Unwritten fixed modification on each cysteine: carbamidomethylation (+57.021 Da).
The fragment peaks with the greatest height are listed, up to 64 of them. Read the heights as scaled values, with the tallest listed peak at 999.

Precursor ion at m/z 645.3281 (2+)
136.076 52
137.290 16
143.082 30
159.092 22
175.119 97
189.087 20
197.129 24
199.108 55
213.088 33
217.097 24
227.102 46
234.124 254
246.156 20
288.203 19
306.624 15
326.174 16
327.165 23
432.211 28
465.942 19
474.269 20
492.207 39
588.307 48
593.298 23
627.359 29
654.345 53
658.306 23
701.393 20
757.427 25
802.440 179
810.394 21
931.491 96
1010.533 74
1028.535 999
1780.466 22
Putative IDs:
* NFPETLNVAER (confidence 0.99)
PTMs: none | Monoisotopic mass: 1288.6412 Da | Mass error: +0.4 ppm | Matched intensity: 78% | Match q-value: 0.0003 | Observed mass: 1288.642 Da | Stretches of unproven order: N1-F2, V8-E10
Annotation:
- y9, 1028.535
- a2, 234.124
- y7, 802.440
- y1, 175.119
- y8, 931.491
- y9-H2O, 1010.533
- int(PE-CO), 199.108
- int(PETLNV), 654.345
- y5, 588.307
- int(PE), 227.102
- y4, 474.269
- y6, 701.393

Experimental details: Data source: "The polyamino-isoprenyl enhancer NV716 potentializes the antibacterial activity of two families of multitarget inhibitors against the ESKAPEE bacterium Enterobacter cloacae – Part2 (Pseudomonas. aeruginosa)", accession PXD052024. The sample derives from Pseudomonas aeruginosa BWHPSA046. The sample: strain: PAO1; material: total cell lysate; extract: streptavidin enrichment of desthiobiotin-clicked proteins. Proteins were subjected to digestion with trypsin. MS used: Q Exactive Plus. Fragment m/z values are singly charged equivalents where a charge could be assigned, and as recorded otherwise.